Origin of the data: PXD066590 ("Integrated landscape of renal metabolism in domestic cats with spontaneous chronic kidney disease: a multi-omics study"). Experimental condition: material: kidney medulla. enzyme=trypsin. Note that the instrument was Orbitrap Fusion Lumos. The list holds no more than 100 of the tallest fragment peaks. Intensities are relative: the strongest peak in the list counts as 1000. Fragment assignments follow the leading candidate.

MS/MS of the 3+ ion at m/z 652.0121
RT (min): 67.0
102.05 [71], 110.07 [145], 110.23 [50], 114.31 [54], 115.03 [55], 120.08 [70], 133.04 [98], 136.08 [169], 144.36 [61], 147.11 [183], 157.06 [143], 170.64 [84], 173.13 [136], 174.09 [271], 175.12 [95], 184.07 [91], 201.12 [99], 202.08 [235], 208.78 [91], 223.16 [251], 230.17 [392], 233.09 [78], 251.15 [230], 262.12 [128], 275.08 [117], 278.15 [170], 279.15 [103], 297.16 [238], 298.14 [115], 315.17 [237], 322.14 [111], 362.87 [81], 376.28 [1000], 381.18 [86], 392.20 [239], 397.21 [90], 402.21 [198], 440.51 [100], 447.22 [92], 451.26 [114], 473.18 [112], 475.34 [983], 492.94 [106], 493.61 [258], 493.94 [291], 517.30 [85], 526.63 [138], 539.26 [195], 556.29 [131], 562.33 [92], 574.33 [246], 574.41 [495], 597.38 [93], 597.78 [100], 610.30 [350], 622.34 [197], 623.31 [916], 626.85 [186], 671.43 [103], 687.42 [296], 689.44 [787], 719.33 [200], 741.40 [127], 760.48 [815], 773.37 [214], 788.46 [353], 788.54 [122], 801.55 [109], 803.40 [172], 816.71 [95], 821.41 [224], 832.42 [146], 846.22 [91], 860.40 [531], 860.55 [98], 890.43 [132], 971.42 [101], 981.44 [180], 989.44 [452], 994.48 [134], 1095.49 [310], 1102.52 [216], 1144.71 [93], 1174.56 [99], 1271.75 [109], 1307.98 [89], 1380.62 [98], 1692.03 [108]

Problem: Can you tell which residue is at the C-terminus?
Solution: Lysine (K).

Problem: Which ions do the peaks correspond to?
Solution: y1+ (376.28) | y2+ (475.34) | y3+ (574.41) | y4+ (689.44) | y5+ (760.48) | b2+ (251.15) | b6+ (623.31) | b8+ (821.41) | b9+ (981.44) | b10+ (1095.49) | b11++ (597.78) | b13+ (1380.62) | y4-H2O+ (671.43) | b8-H2O+ (803.40) | b8-H2O++ (402.21) | a2+ (223.16) | int. PTC(+57.02)N (473.18) | imm H (110.07) | imm C(cam) (133.04) | tag ion (230.17)

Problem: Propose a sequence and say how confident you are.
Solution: HIGSIDPTC(+57.02)NVADVVK(+229.16) (confidence 0.99)

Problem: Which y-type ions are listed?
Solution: y1, y2, y3, y4 and y5.

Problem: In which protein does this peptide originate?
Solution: Protein-serine/threonine kinase (PDK3, A0ABI7YB08), residues 183 to 198.

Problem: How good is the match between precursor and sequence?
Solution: Against the calculated m/z of 652.0137, the error is -2.4 ppm.